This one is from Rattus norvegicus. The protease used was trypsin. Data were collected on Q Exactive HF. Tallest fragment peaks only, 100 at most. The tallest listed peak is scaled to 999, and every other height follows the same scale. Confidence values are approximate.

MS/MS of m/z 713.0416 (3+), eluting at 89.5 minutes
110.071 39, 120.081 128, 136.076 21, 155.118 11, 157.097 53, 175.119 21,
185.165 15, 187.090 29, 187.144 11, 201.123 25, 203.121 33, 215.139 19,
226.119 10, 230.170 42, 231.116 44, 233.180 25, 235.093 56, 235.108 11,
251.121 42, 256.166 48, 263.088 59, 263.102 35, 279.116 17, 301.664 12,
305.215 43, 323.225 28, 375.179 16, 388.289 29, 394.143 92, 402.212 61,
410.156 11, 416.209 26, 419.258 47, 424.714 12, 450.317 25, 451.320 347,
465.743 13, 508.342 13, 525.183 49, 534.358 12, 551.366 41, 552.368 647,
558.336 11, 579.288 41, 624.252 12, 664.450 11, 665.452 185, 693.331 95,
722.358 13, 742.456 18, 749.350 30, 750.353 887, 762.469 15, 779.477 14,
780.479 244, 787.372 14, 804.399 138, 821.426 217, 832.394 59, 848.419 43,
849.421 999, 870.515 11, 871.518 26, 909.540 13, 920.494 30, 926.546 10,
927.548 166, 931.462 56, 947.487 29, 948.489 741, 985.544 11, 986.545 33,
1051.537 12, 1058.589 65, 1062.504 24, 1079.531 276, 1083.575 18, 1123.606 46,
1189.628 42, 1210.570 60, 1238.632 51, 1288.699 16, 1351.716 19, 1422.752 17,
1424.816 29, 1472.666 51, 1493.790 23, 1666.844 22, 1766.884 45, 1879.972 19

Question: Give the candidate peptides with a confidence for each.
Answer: (tmtpro)-NC(cam)NGVVMMFDITK(tmtpro)
Confidence: 0.99

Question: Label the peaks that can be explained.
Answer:
849.421 → b5
750.353 → b4
948.489 → b6
552.368 → y2
451.320 → y1
1079.531 → b7
780.479 → y4
821.426 → a5
665.452 → y3
927.548 → y5
120.081 → immonium F
693.331 → b3
394.143 → MFD internal
1058.589 → y6
1210.570 → b8
263.088 → MM internal
832.394 → b5-17
931.462 → b6-17
235.093 → MM-28 internal
157.097 → GV internal
1472.666 → b10
525.183 → MMFD internal
256.166 → GVV internal
419.258 → b1
231.116 → VM internal
305.215 → whole tag
251.121 → MF-28 internal
1189.628 → y7
579.288 → b2
263.102 → FD internal
203.121 → VM-28 internal
920.494 → a6
1062.504 → b7-17
215.139 → IT internal
279.116 → MF internal
1288.699 → y8
762.469 → y4-18
722.358 → a4
909.540 → y5-18
534.358 → y2-18
1051.537 → a7
187.144 → IT-28 internal
410.156 → MMF internal
235.108 → FD-28 internal

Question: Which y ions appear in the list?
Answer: y1, y2, y3, y4, y5, y6, y7 and y8.

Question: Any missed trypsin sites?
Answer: None were missed.

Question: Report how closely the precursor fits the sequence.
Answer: +0.1 ppm, based on a calculated m/z of 713.0415.

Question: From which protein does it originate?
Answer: Rab-like protein 6 (Rabl6, A6JT87), residues 139 to 151.